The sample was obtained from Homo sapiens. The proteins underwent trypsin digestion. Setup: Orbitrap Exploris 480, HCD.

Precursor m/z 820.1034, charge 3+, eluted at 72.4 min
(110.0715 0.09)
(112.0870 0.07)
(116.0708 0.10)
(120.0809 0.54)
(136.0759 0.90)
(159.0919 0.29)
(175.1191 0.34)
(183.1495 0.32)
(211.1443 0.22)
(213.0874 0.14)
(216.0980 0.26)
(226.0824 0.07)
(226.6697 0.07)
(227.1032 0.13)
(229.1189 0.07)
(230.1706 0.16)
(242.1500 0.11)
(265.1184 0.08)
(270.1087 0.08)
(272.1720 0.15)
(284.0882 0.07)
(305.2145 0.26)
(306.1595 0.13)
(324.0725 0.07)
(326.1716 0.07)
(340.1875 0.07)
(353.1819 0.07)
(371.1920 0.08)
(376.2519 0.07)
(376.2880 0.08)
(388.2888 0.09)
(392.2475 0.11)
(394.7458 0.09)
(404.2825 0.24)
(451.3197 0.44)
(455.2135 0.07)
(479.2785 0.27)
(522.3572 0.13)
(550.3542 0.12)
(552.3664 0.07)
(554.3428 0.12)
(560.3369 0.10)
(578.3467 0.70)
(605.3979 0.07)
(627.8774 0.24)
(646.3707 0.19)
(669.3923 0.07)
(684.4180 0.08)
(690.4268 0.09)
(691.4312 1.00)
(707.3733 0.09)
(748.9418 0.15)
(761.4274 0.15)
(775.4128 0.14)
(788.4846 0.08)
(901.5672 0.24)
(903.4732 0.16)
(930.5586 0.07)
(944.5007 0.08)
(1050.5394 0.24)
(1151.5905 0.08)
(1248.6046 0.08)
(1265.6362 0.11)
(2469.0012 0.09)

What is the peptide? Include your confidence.
1. (+304.21)-SSVLPLYENTFQELQVMR	firm, 99%

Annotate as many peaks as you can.
175.1191 is y1; 306.1595 is y2; 646.3707 is y5; 775.4128 is y6; 903.4732 is y7; 1050.5394 is y8; 1151.5905 is y9; 1265.6362 is y10; 392.2475 is b1; 479.2785 is b2; 578.3467 is b3; 691.4312 is b4; 788.4846 is b5; 901.5672 is b6; 1248.6046 is y10-NH3; 560.3369 is b3-H2O; 550.3542 is a3; 183.1495 is internal-LP-CO; 211.1443 is internal-LP; 216.0980 is internal-NT; 242.1500 is internal-LQ; 353.1819 is internal-QEL-H2O; 371.1920 is internal-QEL; 112.0870 is R-NH3 immonium; 120.0809 is F immonium; 136.0759 is Y immonium; 305.2145 is whole tag

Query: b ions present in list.
b1, b2, b3, b4, b5 and b6.

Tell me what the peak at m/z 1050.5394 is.
m/z 1050.5394 is identified as y8, representing the last 8 residues (FQELQVMR), charge 1+.